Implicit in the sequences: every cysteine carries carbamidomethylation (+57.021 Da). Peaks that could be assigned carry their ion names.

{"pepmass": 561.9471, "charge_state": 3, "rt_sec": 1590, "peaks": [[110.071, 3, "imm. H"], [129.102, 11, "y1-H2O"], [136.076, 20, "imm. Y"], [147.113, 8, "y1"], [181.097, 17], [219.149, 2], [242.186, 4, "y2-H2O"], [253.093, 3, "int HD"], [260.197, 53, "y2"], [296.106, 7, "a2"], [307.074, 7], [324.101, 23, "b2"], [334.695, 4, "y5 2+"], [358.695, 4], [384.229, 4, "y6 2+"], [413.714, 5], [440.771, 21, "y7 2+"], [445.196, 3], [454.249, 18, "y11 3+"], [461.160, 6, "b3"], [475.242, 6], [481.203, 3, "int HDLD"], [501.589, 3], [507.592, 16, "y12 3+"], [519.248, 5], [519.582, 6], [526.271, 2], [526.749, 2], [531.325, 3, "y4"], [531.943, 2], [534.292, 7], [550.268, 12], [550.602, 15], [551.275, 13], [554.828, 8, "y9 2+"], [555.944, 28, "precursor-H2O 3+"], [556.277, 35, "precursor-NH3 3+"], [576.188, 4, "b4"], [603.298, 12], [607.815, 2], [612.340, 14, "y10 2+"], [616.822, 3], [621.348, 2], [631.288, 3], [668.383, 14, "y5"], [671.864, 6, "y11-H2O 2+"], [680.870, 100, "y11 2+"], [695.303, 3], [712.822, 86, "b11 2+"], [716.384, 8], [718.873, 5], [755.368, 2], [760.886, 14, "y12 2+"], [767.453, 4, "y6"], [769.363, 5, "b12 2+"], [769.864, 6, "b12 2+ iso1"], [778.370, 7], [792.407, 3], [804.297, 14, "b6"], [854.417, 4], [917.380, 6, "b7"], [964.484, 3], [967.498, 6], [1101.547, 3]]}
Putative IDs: {"YCHDLDIVHRDLK": "99%"}
Mods: only the fixed ones | Calculated monoisotopic mass: 1682.8199 Da | Explained intensity: 76% | Bond coverage: 10 of 12 | Measured neutral mass: 1682.819 Da | Stretches of unproven order: L5-D6, R10-D11

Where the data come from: Sample conditions: run type: standard. Ion dissociation was performed by HCD. Source: synthetic peptides.